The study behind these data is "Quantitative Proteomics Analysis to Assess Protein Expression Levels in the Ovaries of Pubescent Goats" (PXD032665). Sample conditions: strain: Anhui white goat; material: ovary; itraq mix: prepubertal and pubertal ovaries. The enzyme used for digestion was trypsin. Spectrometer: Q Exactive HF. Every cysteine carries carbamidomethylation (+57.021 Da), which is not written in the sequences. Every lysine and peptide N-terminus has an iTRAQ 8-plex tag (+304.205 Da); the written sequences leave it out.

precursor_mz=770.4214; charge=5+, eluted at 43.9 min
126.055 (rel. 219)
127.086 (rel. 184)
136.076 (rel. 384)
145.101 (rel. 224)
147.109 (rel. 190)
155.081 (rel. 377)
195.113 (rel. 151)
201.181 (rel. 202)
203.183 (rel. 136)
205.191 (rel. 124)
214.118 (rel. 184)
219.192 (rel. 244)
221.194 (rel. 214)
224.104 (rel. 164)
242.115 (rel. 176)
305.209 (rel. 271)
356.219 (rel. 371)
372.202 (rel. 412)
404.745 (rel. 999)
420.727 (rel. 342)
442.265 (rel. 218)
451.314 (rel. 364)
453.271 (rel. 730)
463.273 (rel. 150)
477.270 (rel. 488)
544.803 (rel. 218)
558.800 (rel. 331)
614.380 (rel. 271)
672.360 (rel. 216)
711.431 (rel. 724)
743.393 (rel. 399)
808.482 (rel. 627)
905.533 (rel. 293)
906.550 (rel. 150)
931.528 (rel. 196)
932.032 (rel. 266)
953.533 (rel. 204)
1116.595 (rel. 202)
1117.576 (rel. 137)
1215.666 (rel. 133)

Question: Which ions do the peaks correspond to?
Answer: 451.314 = y1 +K, 614.380 = y2 +Y, 711.431 = y3 +P, 356.219 = y3++, 808.482 = y4 +P, 404.745 = y4++, 905.533 = y5 +P, 453.271 = y5++, 442.265 = b1 +H, 672.360 = b3 +TE, 743.393 = b4 +A, 372.202 = b4++, 420.727 = b5++ +P, 953.533 = b6 +L, 477.270 = b6++, 1116.595 = b7 +Y, 558.800 = b7++, 1215.666 = b8 +V, 931.528 = b11++ +VDK, 127.086 = internal GP-CO, 155.081 = internal GP, 195.113 = internal PP, 224.104 = internal PGS-H2O, 242.115 = internal PGS, 136.076 = imm. Y, 305.209 = tag ion, 932.032 = b11++ isotope

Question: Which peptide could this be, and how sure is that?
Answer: HTEAPLYVVDKPVLEESEGPGSPPPYK
How sure: 99%

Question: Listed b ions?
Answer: b1, b3, b4, b5, b6, b7, b8 and b11.

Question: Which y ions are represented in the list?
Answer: y1, y2, y3, y4 and y5.

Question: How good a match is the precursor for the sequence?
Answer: Calc. m/z 770.4235, error -2.7 ppm.

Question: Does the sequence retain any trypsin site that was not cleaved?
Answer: The peptide contains none.